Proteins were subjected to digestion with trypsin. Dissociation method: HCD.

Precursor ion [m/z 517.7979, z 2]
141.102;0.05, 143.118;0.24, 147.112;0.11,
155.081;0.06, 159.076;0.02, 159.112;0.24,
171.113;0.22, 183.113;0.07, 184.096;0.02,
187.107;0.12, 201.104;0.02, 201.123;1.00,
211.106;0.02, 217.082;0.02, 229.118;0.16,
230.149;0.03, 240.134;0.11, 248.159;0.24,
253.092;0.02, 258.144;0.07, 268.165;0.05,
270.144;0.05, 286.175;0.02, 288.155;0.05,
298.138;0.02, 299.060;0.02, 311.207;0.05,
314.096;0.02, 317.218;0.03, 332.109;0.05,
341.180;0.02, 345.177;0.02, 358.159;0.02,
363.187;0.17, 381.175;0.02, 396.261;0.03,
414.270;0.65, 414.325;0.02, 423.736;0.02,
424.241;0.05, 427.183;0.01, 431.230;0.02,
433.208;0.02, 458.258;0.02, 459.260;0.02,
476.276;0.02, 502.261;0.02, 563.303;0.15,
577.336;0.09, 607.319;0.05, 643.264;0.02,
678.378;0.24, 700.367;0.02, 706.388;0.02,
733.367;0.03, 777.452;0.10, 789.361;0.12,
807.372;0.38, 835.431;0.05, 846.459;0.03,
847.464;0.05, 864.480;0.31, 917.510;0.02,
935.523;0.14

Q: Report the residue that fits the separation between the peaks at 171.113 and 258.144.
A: The spacing comes out at 87.031. That corresponds to serine (S), residue mass 87.032.

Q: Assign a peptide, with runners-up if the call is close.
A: VASVTYPGLK
ID confidence: almost certain, 99%
Competing matches: none

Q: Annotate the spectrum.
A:
| m/z | ion |
|---|---|
| 201.123 | internal-VT |
| 414.270 | y4 |
| 864.480 | y8 |
| 143.118 | a2 |
| 159.112 | internal-SV-CO |
| 678.378 | y6 |
| 171.113 | b2 |
| 935.523 | y9 |
| 187.107 | internal-SV |
| 240.134 | b3-H2O |
| 147.112 | y1 |
| 777.452 | y7 |
| 577.336 | y5 |
| 258.144 | b3 |
| 183.113 | internal-VT-H2O |
| 155.081 | internal-PG |
| 288.155 | internal-SVT |
| 270.144 | internal-SVT-H2O |
| 268.165 | internal-PGL |
| 396.261 | y4-H2O |
| 317.218 | y3 |
| 230.149 | a3 |
| 423.736 | y8-H2O²⁺ |
| 159.076 | internal-AS |
| 459.260 | y9-H2O²⁺ |
| 431.230 | internal-YPGL |
| 917.510 | y9-H2O |
| 700.367 | b7-H2O |
| 458.258 | b5 |
Probably co-isolated: DLEDSIDTK, 2+, precursor 518.25. Ions: b2 229.118, y2 248.159, b3 358.159, y3 363.187, y5 563.303, y7 807.372